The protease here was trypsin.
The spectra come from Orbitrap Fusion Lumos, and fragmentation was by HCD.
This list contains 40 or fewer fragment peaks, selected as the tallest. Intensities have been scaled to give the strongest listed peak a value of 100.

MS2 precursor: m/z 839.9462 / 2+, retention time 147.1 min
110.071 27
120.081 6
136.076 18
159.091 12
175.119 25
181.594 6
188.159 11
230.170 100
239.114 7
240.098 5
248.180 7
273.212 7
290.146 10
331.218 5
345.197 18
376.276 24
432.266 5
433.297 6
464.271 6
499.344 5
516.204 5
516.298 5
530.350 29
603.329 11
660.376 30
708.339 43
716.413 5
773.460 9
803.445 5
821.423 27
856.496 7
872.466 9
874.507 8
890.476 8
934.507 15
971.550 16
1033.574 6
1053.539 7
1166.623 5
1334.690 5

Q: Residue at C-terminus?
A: Arginine, R.

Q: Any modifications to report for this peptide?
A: Yes, the peptide is modified: a TMT 6/10/11-plex tag on the N-terminus.

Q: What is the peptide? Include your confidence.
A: (tmt)-DFTDLIVINEDR
Match probability: 0.99

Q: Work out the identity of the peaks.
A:
175.119	y1 +R
290.146	y2 +D
971.550	y8
1334.690	y11 +FTD
345.197	b1 +(tmt)-D
708.339	b4 +FTD
821.423	b5 +L
934.507	b6 +I
1033.574	b7 +V
516.204	y4-NH3
464.271	a2
120.081	imm F
230.170	tag ion

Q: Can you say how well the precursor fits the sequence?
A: The calculated m/z comes out at 839.9461, for an error of +0.1 ppm.

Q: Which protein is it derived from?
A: Ribosome production factor 1 (RPF1, A0A8D0JHJ0), residues 191 to 202.

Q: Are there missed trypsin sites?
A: Zero.

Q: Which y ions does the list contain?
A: y1, y2, y8 and y11.